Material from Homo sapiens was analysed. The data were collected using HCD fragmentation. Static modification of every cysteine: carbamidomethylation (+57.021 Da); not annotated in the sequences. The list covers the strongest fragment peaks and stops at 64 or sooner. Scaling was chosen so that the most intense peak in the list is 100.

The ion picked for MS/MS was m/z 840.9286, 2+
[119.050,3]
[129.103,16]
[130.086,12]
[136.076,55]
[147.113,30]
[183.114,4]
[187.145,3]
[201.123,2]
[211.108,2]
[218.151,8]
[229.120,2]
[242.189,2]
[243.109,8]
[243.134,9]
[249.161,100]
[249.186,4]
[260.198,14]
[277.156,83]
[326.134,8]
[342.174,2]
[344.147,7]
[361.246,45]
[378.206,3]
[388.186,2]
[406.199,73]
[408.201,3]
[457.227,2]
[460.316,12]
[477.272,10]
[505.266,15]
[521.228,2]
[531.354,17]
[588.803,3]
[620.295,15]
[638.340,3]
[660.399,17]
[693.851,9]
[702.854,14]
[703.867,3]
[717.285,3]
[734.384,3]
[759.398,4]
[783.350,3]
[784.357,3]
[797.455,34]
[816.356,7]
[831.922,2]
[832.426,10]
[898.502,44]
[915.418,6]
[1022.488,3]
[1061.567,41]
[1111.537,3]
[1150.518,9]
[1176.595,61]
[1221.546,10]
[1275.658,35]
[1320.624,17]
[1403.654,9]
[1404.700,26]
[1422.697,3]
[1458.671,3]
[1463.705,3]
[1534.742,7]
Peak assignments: 147.113 = y1; 260.198 = y2; 361.246 = y3; 460.316 = y4; 531.354 = y5; 660.399 = y6; 797.455 = y7; 898.502 = y8; 1061.567 = y9; 1176.595 = y10; 588.803 = y10^2; 1275.658 = y11; 638.340 = y11^2; 1404.700 = y12; 702.854 = y12^2; 759.398 = y13^2; 277.156 = b2; 406.199 = b3; 505.266 = b4; 620.295 = b5; 783.350 = b6; 1150.518 = b9; 1221.546 = b10; 1320.624 = b11; 1534.742 = b13; 129.103 = y1-18; 130.086 = y1-17; 242.189 = y2-18; 693.851 = y12-18^2; 388.186 = b3-18; 1403.654 = b12-18; 249.161 = a2; 378.206 = a3; 477.272 = a4; 831.922 = prec-18^2; 832.426 = prec-17^2; 183.114 = internal VT-18; 201.123 = internal VT; 211.108 = internal EV-18; 229.120 = internal EV; 243.134 = internal LE; 326.134 = internal EVD-18; 344.147 = internal EVD; 136.076 = Y immonium
First choice: YLEVDYTHEAVTIK - near certain
Modifications: none
Calculated mass: 1679.8407 Da
Bonds covered: 13 of 13
Taxon: Homo sapiens
Observed mass: 1679.843 Da
Order not shown by the fragments: none